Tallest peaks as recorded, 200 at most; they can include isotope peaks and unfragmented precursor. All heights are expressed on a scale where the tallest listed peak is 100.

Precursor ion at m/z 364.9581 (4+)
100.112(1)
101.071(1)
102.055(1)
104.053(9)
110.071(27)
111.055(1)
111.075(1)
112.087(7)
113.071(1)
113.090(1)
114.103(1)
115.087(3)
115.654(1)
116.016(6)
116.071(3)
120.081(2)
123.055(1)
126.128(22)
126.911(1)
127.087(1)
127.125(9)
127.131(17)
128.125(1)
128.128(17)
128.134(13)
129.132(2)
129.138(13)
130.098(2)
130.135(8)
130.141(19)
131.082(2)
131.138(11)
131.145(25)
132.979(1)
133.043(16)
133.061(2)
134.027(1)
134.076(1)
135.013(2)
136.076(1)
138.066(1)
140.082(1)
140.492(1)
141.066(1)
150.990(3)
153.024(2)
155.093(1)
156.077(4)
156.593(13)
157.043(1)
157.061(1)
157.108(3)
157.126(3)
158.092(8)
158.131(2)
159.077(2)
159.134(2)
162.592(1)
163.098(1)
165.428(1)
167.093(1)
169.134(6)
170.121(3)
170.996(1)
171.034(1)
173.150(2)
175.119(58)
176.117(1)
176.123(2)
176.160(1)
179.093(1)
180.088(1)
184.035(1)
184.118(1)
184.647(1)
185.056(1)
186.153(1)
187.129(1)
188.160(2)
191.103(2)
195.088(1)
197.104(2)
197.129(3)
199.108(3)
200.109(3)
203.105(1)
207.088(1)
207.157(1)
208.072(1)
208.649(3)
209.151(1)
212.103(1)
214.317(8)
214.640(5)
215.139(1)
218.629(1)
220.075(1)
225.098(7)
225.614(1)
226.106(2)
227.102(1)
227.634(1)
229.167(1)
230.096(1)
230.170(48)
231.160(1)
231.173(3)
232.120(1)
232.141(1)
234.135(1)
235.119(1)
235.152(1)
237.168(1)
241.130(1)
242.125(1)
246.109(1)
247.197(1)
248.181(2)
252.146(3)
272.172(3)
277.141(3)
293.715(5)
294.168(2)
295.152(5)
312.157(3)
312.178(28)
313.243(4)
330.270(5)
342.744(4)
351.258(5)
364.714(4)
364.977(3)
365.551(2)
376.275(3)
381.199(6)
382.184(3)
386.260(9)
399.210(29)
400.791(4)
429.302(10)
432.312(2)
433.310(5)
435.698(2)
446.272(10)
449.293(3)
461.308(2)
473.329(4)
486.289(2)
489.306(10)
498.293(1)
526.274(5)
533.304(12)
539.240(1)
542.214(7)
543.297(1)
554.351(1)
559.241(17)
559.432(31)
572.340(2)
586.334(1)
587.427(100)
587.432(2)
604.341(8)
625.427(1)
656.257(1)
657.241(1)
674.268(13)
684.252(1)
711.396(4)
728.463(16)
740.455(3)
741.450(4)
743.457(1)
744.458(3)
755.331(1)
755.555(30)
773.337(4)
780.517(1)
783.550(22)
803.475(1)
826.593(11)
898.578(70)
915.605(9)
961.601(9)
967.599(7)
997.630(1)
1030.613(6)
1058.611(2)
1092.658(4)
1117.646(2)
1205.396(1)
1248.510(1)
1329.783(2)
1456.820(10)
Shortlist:
1. [TMT6plex]-K[TMT6plex]PVDC[Carbamidomethyl]SHR (99%)
PTMs: a TMT 6/10/11-plex tag on the N-terminus, a TMT 6/10/11-plex tag on K1 and carbamidomethylation on C5
Elemental formula: C56[13C]8H107N17[15N]2O17S
Error: +0.7 ppm
Share of listed intensity explained: 69%
Backbone bonds with an ion: 7 of 7
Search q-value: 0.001
Source protein: Alpha-2-macroglobulin-like protein 1 (A2ML1, A8K2U0)
Assignments: 110.071 H immonium; 111.075 H immonium isotope; 112.087 R-NH3 immonium; 113.090 R-NH3 immonium isotope; 126.128 tag reporter; 127.125 tag reporter; 127.131 tag reporter; 128.125 tag reporter; 128.128 tag reporter; 128.134 tag reporter; 129.132 tag reporter; 129.138 tag reporter; 130.135 tag reporter; 130.141 tag reporter; 131.138 tag reporter; 131.145 tag reporter; 133.043 C(cam) immonium; 156.593 y2(2+); 157.108 y1-H2O; 158.092 y1-NH3; 169.134 int(PV-CO); 175.119 y1; 176.123 y1 isotope; 191.103 y3-H2O(2+); 197.104 int(SH-CO); 197.129 int(PV); 200.109 y3(2+); 207.088 int(SH-H2O); 225.098 int(SH); 230.170 intact tag; 231.173 intact tag isotope; 294.168 y2-H2O; 295.152 y2-NH3; 312.157 int(PVD); 312.178 y2; 342.744 b2(2+); 381.199 y3-H2O; 382.184 y3-NH3; 399.210 y3; 435.698 y7(2+); 542.214 y4-NH3; 559.241 y4; 559.432 a1; 587.427 b1; 656.257 y5-H2O; 657.241 y5-NH3; 674.268 y5; 755.331 y6-H2O; 755.555 a3; 773.337 y6; 783.550 b3; 898.578 b4; 1030.613 a5; 1058.611 b5

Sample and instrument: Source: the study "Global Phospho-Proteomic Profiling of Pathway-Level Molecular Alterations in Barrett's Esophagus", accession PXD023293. The sample comes from Homo sapiens. Sample conditions: material: esophageal biopsy; multiplexed: Barrett's esophagus, paired adjacent normal and non-Barrett's control biopsies. enzyme=trypsin. The mass spectrometer used for acquisition was Q Exactive HF-X. Processing: isotope clusters collapsed and converted to charge 1; other peaks left as measured.